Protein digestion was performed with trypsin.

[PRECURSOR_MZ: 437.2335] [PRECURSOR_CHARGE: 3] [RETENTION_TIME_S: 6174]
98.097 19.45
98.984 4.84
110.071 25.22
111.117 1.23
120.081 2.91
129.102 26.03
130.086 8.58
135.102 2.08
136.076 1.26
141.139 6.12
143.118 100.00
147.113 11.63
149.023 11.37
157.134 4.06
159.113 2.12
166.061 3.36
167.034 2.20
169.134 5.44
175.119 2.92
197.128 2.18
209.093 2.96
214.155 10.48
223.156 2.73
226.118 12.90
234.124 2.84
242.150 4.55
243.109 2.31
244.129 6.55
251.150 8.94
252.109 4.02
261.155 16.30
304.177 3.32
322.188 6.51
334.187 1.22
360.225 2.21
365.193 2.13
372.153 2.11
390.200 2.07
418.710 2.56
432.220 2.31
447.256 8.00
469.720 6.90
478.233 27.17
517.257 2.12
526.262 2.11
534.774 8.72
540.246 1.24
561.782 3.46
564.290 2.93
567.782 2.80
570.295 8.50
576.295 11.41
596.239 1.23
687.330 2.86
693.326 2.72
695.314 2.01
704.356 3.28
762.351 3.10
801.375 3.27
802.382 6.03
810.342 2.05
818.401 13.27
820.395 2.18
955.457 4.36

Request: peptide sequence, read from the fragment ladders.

With m/z 437.2335 and charge 3+, the precursor has a neutral mass of 1308.679 Da.

y series, read from the C-terminus, beginning at water plus a proton (19.018):
y1 147.113: +128.095 = K
y2 261.155: +114.042 = N
y3 360.225: +99.070 = V
y4 447.256: +87.031 = S
y5 576.295: +129.039 = E
y6 704.356: +128.061 = Q
y7 818.401: +114.045 = N
y8 955.457: +137.056 = H
Remaining mass between the last y ion and MH+: 354.23 = an unassigned stretch

The steps fix [gap 354.23]HNQESVNK, where a mass stands for residues that they leave open.

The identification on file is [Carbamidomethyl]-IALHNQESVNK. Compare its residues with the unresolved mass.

354.23: [Carbamidomethyl]-IAL, 354.227 by calculation
Calculated mass 1308.679 Da; observed 1308.679 Da.

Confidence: high, 85%
Assignments: 143.118 a1+, 478.233 y8++, 129.102 y1-H2O+, 110.071 H immonium, 261.155 y2+, 818.401 y7+, 147.113 y1+, 576.295 y5+, 214.155 a2+, 251.150 LH internal, 534.774 y9++, 130.086 y1-NH3+, 570.295 y10++, 447.256 y4+, 469.720 y8-NH3++, 244.129 y2-NH3+, 322.188 ALH internal, 242.150 b2+, 955.457 y8+, 252.109 HN internal, 561.782 y10-NH3++, 704.356 y6+, 801.375 y7-NH3+, 687.330 y6-NH3+, 223.156 LH-CO internal, 432.220 b7++, 243.109 NQ internal, 360.225 y3+, 365.193 LHN internal, 372.153 NQE internal, 526.262 y9-NH3++